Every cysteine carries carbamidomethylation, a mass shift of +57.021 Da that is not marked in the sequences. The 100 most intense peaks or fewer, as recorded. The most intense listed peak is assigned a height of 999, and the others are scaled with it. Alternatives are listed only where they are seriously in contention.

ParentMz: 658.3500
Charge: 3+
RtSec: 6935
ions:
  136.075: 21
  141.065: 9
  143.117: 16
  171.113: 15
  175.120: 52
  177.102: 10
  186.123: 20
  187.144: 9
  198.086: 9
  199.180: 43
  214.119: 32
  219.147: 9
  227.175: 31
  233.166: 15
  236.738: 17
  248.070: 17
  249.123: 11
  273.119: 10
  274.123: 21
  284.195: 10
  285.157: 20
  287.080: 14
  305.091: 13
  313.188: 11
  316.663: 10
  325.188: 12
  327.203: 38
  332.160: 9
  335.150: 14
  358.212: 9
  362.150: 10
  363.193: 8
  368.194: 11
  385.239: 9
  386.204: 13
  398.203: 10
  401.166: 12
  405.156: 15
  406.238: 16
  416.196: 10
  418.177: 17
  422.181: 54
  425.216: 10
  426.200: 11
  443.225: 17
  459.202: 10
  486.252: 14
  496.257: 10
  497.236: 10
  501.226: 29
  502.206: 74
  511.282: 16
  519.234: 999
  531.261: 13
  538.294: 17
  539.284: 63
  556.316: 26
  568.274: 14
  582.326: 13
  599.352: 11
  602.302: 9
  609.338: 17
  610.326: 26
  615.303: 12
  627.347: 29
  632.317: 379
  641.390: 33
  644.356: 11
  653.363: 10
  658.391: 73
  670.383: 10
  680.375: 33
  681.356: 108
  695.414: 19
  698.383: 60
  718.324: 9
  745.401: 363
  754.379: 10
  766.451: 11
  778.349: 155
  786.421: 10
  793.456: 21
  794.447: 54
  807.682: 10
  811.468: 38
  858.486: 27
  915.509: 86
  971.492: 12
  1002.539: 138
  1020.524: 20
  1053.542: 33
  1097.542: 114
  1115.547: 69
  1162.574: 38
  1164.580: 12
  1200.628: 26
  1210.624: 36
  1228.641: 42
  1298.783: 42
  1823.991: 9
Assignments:
m/z 175.120: y1
m/z 335.150: y2
m/z 422.181: y3
m/z 519.234: y4
m/z 632.317: y5
m/z 316.663: y5^2+
m/z 745.401: y6
m/z 858.486: y7
m/z 915.509: y8
m/z 1002.539: y9
m/z 1162.574: y10
m/z 171.113: b2
m/z 285.157: b3
m/z 386.204: b4
m/z 443.225: b5
m/z 556.316: b6
m/z 627.347: b7
m/z 698.383: b8
m/z 811.468: b9
m/z 971.492: b10
m/z 1115.547: b12
m/z 1228.641: b13
m/z 405.156: y3-17
m/z 501.226: y4-18
m/z 502.206: y4-17
m/z 368.194: b4-18
m/z 425.216: b5-18
m/z 426.200: b5-17
m/z 538.294: b6-18
m/z 539.284: b6-17
m/z 609.338: b7-18
m/z 610.326: b7-17
m/z 680.375: b8-18
m/z 681.356: b8-17
m/z 793.456: b9-18
m/z 794.447: b9-17
m/z 1097.542: b12-18
m/z 1210.624: b13-18
m/z 143.117: a2
m/z 599.352: a7
m/z 199.180: int(LL-28)
m/z 227.175: int(LL)
m/z 248.070: int(CS)
m/z 273.119: int(GNT)
m/z 274.123: int(LC)
m/z 284.195: int(GLL)
m/z 287.080: int(CSG-18)
m/z 305.091: int(CSG)
m/z 313.188: int(GIAA)
m/z 416.196: int(AALC)
m/z 418.177: int(LCSG)
Top candidate: LGNTGIAALCSGLLLPSCR, very strong, 99%
Mods: only the fixed ones
Theoretical neutral mass: 1972.0234 Da
Precursor error: +2.4 ppm
Cleavages seen: 17 of 18
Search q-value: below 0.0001
Measured neutral mass: 1972.028 Da
Order not shown by the fragments: L1-G2

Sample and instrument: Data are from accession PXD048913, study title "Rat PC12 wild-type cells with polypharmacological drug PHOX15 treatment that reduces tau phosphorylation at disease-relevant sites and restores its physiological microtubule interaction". The sample originates from Rattus norvegicus. The digestion used trypsin. Measurements were performed with Q Exactive as the instrument.